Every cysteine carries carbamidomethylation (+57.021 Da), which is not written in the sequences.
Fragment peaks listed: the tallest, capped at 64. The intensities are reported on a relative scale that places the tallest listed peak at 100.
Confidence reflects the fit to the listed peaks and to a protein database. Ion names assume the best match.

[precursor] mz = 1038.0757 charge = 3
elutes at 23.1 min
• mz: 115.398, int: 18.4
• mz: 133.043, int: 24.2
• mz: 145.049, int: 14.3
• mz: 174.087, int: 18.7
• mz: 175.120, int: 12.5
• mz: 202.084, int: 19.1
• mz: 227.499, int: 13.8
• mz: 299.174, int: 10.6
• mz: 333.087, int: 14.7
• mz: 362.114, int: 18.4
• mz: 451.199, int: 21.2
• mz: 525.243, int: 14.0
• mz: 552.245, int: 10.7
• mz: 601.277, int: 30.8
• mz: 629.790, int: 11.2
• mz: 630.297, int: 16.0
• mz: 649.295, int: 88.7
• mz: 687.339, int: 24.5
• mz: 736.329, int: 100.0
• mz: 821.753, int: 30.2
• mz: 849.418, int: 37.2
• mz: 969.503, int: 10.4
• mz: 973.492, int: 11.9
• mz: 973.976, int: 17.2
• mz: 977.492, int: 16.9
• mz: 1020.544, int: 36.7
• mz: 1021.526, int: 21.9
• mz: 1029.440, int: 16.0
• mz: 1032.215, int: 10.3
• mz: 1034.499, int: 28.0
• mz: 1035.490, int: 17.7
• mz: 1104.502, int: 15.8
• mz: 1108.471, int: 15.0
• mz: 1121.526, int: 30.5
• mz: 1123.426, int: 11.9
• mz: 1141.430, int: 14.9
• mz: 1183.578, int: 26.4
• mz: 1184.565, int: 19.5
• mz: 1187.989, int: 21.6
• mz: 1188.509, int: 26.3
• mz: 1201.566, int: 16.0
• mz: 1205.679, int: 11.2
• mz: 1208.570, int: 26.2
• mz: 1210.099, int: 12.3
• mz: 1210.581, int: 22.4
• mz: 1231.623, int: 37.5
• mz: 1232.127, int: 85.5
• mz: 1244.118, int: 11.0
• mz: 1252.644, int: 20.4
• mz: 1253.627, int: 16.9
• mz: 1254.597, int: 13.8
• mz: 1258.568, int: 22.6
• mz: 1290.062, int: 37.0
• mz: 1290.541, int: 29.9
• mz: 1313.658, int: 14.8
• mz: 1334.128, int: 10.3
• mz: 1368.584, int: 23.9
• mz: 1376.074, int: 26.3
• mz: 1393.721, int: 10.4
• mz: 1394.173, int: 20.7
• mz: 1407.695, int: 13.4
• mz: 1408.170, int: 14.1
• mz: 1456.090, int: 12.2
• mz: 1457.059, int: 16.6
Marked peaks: 133.043 [Imm-C(cam)], 174.087 [a2], 202.084 [b2], 299.174 [internal GQI], 333.087 [internal CGD], 362.114 [b3], 451.199 [y4], 552.245 [y5], 649.295 [y6], 736.329 [y7], 849.418 [y8], 1034.499 [y10], 1104.502 [y11-NH3], 1121.526 [y11], 1123.426 [b10-H2O], 1141.430 [b10], 1187.989 [y21++], 1208.570 [y12], 1368.584 [y13], 1376.074 [y25++], 1456.090 [y26++]
Interpretation: NSCGDGFCSRPNMCTCSSGQISPTCGSK
Posterior probability: 90%
Chemical formula: C118H190N40O47S6
Theoretical neutral mass: 3111.2031 Da
Intensity explained: 40%
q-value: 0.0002
Protein match: Fibrillin-2 (FBN2, F1MTZ4)
Position in protein: 117-144
Order taken from the database: N1-S2, G4-F7, C8-R10, P11-T15, G19-Q20, C25-K28

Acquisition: The biological material was derived from Bos taurus. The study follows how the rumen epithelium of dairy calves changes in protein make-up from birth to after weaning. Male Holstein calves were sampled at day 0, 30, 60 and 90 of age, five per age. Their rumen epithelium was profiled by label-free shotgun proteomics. The sample: strain: Holstein; material: rumen epithelium. Digest: trypsin. Instrument: Q Exactive HF; fragmentation: HCD.